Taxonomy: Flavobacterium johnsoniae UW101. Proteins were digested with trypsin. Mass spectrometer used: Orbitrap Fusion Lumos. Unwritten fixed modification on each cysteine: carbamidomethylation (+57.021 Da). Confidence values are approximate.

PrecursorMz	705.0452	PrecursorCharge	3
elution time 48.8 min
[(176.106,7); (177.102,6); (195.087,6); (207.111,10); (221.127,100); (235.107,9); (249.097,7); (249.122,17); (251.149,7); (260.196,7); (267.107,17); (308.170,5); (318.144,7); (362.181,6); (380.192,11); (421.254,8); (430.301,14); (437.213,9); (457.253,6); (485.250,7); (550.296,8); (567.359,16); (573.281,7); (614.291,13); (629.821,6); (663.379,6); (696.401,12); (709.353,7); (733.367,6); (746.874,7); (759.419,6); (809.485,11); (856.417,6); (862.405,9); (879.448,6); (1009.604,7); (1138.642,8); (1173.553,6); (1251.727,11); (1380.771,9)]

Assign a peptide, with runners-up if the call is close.
TFSFLHELESLLEHGLIK
Estimated probability: 99%

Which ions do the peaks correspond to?
260.196 is y2; 430.301 is y4; 567.359 is y5; 696.401 is y6; 809.485 is y7; 1009.604 is y9; 1138.642 is y10; 1251.727 is y11; 1380.771 is y12; 759.419 is y13²⁺; 249.122 is b2; 733.367 is b6; 862.405 is b7; 318.144 is b3-H2O; 1173.553 is b10-H2O; 221.127 is a2; 195.087 is internal-HG; 207.111 is internal-FS-CO; 235.107 is internal-FS; 249.097 is internal-HE-H2O; 251.149 is internal-LH; 267.107 is internal-HE; 308.170 is internal-HGL; 362.181 is internal-LHE-H2O; 380.192 is internal-LHE; 421.254 is internal-HGLI; 437.213 is internal-LEHG; 485.250 is internal-SFLH

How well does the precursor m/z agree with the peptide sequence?
Calculation gives m/z 705.0491, hence an error of -5.6 ppm.

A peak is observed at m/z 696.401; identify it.
The ion at m/z 696.401 is y6, corresponding to the last 6 residues (EHGLIK), charge 1+.

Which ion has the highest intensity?
m/z 221.127 is due to a2, that is, the first 2 residues (TF), charge 1+, minus CO.

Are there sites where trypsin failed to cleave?
No.